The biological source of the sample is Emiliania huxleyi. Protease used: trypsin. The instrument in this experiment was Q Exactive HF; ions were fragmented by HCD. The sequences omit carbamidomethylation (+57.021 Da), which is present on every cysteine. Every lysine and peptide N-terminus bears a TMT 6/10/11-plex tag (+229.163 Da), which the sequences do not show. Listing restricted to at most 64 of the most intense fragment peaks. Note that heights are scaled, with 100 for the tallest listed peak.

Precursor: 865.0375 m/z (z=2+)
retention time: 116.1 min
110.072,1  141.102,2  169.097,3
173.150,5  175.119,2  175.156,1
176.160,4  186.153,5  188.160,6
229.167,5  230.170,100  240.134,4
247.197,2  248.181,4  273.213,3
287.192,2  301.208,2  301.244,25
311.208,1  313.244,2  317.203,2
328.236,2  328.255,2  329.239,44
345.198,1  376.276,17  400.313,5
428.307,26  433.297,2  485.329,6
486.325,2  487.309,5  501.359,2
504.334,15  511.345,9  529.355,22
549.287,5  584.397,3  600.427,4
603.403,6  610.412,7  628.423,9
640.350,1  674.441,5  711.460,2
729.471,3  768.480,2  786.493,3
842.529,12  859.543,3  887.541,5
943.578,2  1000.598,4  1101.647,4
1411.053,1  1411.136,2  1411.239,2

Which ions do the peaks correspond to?
- 141.102: int(PA-CO)
- 169.097: int(PA)
- 230.170: cleaved tag
- 240.134: int(PAA)
- 301.244: a_1
- 329.239: b_1
- 376.276: y_1
- 400.313: a_2
- 428.307: b_2
- 486.325: y_2-H2O
- 487.309: y_2-NH3
- 501.359: a_3
- 504.334: y_2
- 511.345: b_3-H2O
- 529.355: b_3
- 600.427: a_4
- 603.403: y_3
- 610.412: b_4-H2O
- 628.423: b_4
- 674.441: y_4
- 711.460: b_5-H2O
- 729.471: b_5
- 768.480: b_6-H2O
- 786.493: b_6
- 842.529: y_6
- 859.543: a_7
- 887.541: b_7
- 943.578: y_7
- 1000.598: y_8
- 1101.647: y_9

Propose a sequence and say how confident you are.
VVTVTGTPAAVQK [confident, 99%]

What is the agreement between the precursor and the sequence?
A theoretical m/z of 865.0348 puts the error at +3.1 ppm.